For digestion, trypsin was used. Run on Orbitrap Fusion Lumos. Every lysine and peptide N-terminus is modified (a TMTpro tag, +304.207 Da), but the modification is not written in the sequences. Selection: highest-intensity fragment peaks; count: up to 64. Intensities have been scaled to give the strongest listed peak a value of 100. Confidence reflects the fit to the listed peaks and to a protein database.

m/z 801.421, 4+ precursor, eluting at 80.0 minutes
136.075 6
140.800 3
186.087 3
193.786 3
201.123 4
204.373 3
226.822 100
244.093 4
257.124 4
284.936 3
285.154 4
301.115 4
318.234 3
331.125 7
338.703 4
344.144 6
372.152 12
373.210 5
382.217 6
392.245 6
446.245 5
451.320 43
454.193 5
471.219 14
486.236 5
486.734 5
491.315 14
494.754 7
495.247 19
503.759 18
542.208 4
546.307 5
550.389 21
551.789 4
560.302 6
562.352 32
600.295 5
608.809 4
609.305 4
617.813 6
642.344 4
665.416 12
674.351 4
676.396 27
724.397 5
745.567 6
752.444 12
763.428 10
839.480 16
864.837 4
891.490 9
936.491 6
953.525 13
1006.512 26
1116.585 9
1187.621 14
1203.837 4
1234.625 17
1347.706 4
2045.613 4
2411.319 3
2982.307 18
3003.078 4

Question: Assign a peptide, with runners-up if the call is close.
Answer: SVANSQDIDLVVDANAVAYNSSDVK, confident, 99%

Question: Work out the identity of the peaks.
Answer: y1 (451.320); b3 (562.352); b4 (676.396); b7 (1006.512); y2 (550.389); b9 (1234.625); y5 (839.480); y8 (1187.621); b2 (491.315); y6 (953.525); y4 (752.444); internal DANA (372.152); y3 (665.416); b5 (763.428); b6 (891.490); y7 (1116.585); internal SQD (331.125); b1 (392.245); imm(Y) (136.075); internal DID (344.144); y6-NH3 (936.491); b10 (1347.706); internal QD (244.093); internal VAN (285.154); internal DAN (301.115); internal ANA (257.124); internal AN (186.087)